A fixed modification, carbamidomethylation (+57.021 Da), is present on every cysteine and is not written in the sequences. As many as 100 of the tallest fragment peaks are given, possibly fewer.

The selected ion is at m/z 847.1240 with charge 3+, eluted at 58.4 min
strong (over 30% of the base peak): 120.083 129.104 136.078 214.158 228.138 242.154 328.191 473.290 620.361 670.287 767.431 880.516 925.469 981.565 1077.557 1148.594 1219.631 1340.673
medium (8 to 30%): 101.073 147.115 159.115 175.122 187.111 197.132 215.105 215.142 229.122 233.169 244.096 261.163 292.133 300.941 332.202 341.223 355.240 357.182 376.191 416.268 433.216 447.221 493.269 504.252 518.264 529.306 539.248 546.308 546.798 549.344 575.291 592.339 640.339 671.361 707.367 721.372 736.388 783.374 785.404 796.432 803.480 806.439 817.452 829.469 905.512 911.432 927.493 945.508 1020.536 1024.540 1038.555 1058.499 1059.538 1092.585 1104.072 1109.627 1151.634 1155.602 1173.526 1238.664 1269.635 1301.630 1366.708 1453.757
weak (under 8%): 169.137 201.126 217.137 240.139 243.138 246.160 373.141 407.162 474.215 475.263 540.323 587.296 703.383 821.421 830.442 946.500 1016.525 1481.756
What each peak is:
* 175.122 = y1
* 246.160 = y2
* 416.268 = y4
* 473.290 = y5
* 620.361 = y6
* 767.431 = y7
* 880.516 = y8
* 981.565 = y9
* 1109.627 = y10
* 1238.664 = y11
* 1481.756 = y13
* 243.138 = b2
* 817.452 = b7
* 546.308 = y10-H2O^2+
* 546.798 = y10-NH3^2+
* 549.344 = b5-H2O
* 821.421 = b14-H2O^2+
* 215.142 = a2
* 228.138 = internal GGL
* 242.154 = internal GLA
* 357.182 = internal LNE
* 373.141 = internal NEE
* 575.291 = internal PVSYQ
* 101.073 = Imm-Q
* 120.083 = Imm-F
* 136.078 = Imm-Y
Possible identities: {"EIKPVSYQLNEEQTLFFGGLAR": "confident"}
Monoisotopic mass: 2538.3118 Da | Backbone bonds with an ion: 13 of 21 | Source protein: Potassium-dependent GTPase involved in ribosome 30S assembly (yqeH, A0A1D2KYZ3) | Neutral mass: 2538.350 Da
Probable co-eluting peptide: VDIFAAGDVVDVTGTSK/2 at m/z 847.45, with y1 147.115, b2 215.105, b3 328.191, b4 475.263, y5 493.269, y6 592.339, y7 707.367, y8 806.439, y9 905.512, y10 1020.536, y11 1077.557, y12 1148.594, y13 1219.631, y14 1366.708

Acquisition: Recorded for this sample: material: bacterial cells; medium: meat simulation medium; time: exponential growth phase. enzyme=trypsin. These are HCD spectra acquired on Q Exactive HF-X.